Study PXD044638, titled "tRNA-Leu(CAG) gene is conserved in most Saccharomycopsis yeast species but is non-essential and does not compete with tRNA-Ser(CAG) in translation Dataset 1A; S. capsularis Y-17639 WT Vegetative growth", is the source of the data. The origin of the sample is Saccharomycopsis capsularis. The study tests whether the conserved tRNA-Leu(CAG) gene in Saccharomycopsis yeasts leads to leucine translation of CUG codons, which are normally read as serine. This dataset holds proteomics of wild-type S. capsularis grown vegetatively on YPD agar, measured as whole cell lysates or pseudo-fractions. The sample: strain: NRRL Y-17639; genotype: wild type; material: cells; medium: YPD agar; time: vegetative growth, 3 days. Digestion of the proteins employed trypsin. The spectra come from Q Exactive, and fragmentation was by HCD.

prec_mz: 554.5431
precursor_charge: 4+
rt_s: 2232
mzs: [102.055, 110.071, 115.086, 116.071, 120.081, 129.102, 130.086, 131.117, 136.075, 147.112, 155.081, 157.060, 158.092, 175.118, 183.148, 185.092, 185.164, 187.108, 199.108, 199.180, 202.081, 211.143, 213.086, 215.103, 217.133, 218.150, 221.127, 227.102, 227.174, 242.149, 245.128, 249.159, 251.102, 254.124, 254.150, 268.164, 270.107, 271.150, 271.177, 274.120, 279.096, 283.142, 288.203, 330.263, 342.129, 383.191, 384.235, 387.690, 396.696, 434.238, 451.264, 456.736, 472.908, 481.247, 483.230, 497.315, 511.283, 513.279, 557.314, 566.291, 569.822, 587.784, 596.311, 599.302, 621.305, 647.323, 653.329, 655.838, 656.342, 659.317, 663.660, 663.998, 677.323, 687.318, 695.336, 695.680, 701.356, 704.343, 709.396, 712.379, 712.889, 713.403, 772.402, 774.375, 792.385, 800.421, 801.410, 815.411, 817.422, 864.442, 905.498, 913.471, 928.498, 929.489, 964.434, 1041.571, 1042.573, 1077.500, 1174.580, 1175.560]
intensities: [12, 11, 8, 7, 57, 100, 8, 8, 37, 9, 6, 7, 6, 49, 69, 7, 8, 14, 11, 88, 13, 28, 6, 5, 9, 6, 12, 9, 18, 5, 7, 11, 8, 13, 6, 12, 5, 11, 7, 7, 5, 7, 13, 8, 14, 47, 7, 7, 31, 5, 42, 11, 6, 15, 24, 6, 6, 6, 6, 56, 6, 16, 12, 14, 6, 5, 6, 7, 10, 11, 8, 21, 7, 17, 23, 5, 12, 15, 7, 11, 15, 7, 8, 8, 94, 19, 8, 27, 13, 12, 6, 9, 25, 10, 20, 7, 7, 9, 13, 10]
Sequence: IINRPDGFKPLGDPEDYIR
Confidence: 0.99
PTMs: none
Chemical formula: C100H155N27O30
Calculated monoisotopic mass: 2214.1433 Da
Precursor mass error: -0.0 ppm
Share of listed intensity explained: 60%
Cleavages seen: 13 of 18
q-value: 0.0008
Source protein: Mlc1 protein (DASC09_010830, A0AAV5QG77)
Location: 63-81
Precursor neutral mass: 2214.143 Da
Ion assignments:
- 102.055: imm E
- 120.081: imm F
- 136.075: imm Y
- 158.092: y1-NH3
- 175.118: y1
- 183.148: PL-CO internal
- 185.092: PD-CO internal
- 199.108: PE-CO internal
- 199.180: a2
- 211.143: PL internal
- 213.086: PD internal
- 227.102: PE internal
- 227.174: b2
- 249.159: b4^2+
- 251.102: DY-CO internal
- 268.164: PLG internal
- 270.107: PDG internal
- 271.150: NR internal
- 271.177: y2-NH3
- 279.096: DY internal
- 288.203: y2
- 342.129: DPE internal
- 383.191: PLGD internal
- 384.235: INR internal
- 387.690: y6-H2O^2+
- 396.696: y6^2+
- 434.238: y3-NH3
- 451.264: y3
- 483.230: NRPD internal
- 497.315: b4
- 566.291: y4
- 569.822: b10^2+
- 587.784: y10^2+
- 663.660: y17^3+
- 677.323: y5-H2O
- 695.336: y5
- 701.356: y18^3+
- 709.396: b6
- 712.379: b13^2+
- 774.375: y6-H2O
- 792.385: y6
- 964.434: y8
- 1041.571: b9
- 1042.573: b9 13C
- 1077.500: y9
- 1174.580: y10